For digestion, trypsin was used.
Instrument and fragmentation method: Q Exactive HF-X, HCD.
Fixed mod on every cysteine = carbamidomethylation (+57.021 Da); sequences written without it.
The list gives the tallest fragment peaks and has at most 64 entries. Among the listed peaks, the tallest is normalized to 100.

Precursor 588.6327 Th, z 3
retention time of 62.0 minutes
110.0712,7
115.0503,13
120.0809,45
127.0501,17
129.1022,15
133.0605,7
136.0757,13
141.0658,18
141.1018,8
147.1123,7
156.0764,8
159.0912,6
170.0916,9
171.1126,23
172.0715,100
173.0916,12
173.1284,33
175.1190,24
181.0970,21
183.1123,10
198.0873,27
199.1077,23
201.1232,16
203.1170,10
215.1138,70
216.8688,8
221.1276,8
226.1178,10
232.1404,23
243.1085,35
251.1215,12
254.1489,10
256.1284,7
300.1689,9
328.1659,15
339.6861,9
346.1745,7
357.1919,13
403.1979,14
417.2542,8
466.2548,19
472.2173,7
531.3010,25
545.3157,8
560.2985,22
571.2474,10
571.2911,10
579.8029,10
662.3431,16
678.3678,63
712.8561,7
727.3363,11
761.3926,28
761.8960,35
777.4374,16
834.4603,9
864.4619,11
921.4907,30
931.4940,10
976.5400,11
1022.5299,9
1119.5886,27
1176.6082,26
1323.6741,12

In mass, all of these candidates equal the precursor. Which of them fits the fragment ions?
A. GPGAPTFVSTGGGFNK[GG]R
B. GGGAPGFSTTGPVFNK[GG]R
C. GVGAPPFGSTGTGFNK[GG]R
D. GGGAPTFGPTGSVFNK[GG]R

Option D: GGGAPTFGPTGSVFNK[GG]R.

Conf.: 99%
What each peak is: [(115.0503, "b2"), (120.0809, "immonium F"), (171.1126, "internal PT-CO"), (172.0715, "b3"), (175.1190, "y1"), (181.0970, "internal PT-H2O"), (199.1077, "internal PT"), (215.1138, "a4"), (226.1178, "internal GAP"), (243.1085, "b4"), (256.1284, "internal GPT"), (328.1659, "internal PTF-H2O"), (339.6861, "y4²⁺"), (346.1745, "internal PTF"), (403.1979, "internal PTFG"), (417.2542, "y2"), (531.3010, "y3"), (560.2985, "y9²⁺"), (579.8029, "y10-H2O²⁺"), (662.3431, "y11²⁺"), (678.3678, "y4"), (761.3926, "y13²⁺"), (761.8960, "y13²⁺ isotope"), (777.4374, "y5"), (864.4619, "y6"), (921.4907, "y7"), (1022.5299, "y8"), (1119.5886, "y9"), (1176.6082, "y10"), (1323.6741, "y11")]